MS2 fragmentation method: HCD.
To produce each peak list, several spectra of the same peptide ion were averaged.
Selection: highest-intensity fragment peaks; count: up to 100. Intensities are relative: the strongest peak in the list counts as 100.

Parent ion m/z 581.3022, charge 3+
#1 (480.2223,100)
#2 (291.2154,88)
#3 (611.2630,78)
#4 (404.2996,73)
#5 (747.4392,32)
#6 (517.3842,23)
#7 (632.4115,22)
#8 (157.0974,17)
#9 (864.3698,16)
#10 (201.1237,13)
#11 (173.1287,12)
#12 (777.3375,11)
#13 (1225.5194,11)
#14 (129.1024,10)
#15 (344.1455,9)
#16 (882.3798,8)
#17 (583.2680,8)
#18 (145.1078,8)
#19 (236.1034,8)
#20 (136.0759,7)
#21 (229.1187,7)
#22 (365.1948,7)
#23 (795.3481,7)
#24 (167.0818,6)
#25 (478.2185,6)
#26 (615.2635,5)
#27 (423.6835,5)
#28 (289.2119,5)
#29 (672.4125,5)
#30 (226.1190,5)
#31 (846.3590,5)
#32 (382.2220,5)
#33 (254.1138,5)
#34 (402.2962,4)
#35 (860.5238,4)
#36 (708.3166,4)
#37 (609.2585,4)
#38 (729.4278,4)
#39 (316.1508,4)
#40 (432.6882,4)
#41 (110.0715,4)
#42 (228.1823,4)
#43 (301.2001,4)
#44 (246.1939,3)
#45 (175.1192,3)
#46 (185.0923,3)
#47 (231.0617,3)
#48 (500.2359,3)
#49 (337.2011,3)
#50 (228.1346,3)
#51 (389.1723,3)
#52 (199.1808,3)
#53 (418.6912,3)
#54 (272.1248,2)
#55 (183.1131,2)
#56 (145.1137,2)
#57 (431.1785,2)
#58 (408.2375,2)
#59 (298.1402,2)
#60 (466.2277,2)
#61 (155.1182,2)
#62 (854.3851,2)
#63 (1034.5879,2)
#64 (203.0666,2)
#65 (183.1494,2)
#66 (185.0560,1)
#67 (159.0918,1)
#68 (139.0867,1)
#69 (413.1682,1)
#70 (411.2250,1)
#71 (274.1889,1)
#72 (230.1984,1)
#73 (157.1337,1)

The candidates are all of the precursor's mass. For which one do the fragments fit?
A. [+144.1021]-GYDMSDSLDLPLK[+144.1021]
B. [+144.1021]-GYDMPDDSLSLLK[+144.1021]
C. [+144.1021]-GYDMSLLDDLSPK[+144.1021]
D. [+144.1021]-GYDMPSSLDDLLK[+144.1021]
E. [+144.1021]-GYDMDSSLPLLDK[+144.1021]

The answer is [+144.1021]-GYDMPSSLDDLLK[+144.1021], option D. Compare the matched b and y ions: 5 for A, 9 for B, 4 for C, 14 for D and 5 for E.

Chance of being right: 99%
Peak assignments: 291.2154 = y1 | 404.2996 = y2 | 517.3842 = y3 | 632.4115 = y4 | 747.4392 = y5 | 860.5238 = y6 | 1034.5879 = y8 | 365.1948 = b2 | 480.2223 = b3 | 611.2630 = b4 | 708.3166 = b5 | 795.3481 = b6 | 882.3798 = b7 | 1225.5194 = b10 | 274.1889 = y1-17 | 729.4278 = y5-18 | 777.3375 = b6-18 | 864.3698 = b7-18 | 337.2011 = a2 | 583.2680 = a4 | 854.3851 = a7 | 157.0974 = internal PS-28 | 167.0818 = internal PS-18 | 173.1287 = internal SL-28 | 183.1131 = internal SL-18 | 185.0923 = internal PS | 201.1237 = internal SL | 203.0666 = internal DD-28 | 229.1187 = internal LD | 231.0617 = internal DD | 254.1138 = internal PSS-18 | 272.1248 = internal PSS | 298.1402 = internal SLD-18 | 316.1508 = internal SLD | 344.1455 = internal LDD | 431.1785 = internal SLDD | 500.2359 = internal PSSLD | 615.2635 = internal PSSLDD | 136.0759 = imm. Y | 145.1078 = tag ion